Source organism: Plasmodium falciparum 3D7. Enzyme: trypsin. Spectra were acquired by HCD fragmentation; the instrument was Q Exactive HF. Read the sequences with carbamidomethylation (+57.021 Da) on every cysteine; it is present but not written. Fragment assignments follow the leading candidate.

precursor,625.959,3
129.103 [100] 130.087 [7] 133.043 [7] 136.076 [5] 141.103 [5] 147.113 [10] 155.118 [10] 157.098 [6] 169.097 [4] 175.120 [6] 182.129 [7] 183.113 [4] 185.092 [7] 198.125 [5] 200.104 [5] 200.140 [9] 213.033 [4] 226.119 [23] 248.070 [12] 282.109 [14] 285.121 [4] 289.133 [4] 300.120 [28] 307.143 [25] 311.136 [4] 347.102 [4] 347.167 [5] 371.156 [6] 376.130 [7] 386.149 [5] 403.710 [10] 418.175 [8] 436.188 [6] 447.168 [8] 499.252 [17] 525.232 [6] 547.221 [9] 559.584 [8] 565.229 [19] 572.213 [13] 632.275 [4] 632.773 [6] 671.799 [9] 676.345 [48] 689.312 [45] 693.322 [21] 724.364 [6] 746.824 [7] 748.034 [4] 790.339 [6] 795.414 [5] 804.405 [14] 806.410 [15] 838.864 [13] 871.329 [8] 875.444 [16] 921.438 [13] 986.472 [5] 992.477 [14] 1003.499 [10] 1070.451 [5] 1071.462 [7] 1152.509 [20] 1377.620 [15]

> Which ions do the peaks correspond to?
{"y1 +K": 147.113, "y2 +C": 307.143, "y3 +E": 436.188, "y4 +E": 565.229, "y5 +K": 693.322, "y5^2": 347.167, "y6 +I": 806.410, "y6^2": 403.710, "y7 +D": 921.438, "y8 +A": 992.477, "y9 +C": 1152.509, "y11 +PQ": 1377.620, "y11^2": 689.312, "y12^2 +D": 746.824, "y13^2 +S": 790.339, "y14^2 +P": 838.864, "y14^3": 559.584, "b2 +KA": 200.140, "b5 +PSD": 499.252, "b7 +PQ": 724.364, "b10 +CAD": 1070.451, "y1-H2O": 129.103, "y1-NH3": 130.087, "y2-H2O": 289.133, "y3-H2O": 418.175, "y4-H2O": 547.221, "y10-NH3^2": 632.275, "b2-H2O": 182.129, "b2-NH3": 183.113, "int. AP-CO": 141.103, "int. PS-CO": 157.098, "int. AP": 169.097, "int. PS": 185.092, "int. PQ-CO": 198.125, "int. PQ": 226.119, "int. PSD-H2O": 282.109, "int. PSD": 300.120, "int. CAD": 347.102, "int. APSD": 371.156, "int. PQC": 386.149, "int. PSDPQ": 525.232, "int. PQCAD": 572.213, "imm. C(cam)": 133.043, "y10-NH3^2+i": 632.773}

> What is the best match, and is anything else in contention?
1. KAPSDPQCADIKEECK (prob. 99%)